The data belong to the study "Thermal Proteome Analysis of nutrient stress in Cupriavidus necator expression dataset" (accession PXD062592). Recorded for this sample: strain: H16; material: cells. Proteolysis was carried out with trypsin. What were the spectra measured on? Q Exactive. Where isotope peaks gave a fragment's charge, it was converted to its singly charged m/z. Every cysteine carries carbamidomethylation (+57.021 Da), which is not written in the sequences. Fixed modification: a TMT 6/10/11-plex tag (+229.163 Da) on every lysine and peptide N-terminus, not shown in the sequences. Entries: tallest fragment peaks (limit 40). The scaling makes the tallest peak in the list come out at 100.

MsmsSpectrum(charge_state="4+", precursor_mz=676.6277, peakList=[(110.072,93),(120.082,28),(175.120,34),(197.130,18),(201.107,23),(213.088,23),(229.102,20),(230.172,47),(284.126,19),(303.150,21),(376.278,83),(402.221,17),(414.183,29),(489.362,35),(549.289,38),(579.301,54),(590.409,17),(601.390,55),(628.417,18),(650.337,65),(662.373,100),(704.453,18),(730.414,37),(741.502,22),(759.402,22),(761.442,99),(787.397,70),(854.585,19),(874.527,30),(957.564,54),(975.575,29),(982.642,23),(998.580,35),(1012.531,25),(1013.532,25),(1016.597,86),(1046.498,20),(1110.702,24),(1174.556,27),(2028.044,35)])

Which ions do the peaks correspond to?
m/z 376.278: y1 +K
m/z 489.362: y2 +L
m/z 590.409: y3 +T
m/z 704.453: y4 +N
m/z 1016.597: y8
m/z 402.221: b2 +GD
m/z 549.289: b3 +F
m/z 662.373: b4 +I
m/z 761.442: b5 +V
m/z 874.527: b6 +L
m/z 975.575: b7 +T
m/z 998.580: y8-18
m/z 957.564: b7-18
m/z 201.107: int(PM-28)
m/z 229.102: int(PM)
m/z 284.126: int(GEP)
m/z 414.183: int(PMGQ)
m/z 120.082: immonium F
m/z 230.172: cleaved tag

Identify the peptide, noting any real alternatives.
GDFIVLTIGEPMGQPGGTNTLK
How sure: confident, 99%
Not ruled out: -

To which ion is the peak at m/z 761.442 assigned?
m/z 761.442: b5, the first 5 residues (GDFIV), charge 1+.

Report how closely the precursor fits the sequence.
Expected m/z 676.6252; deviation +3.6 ppm.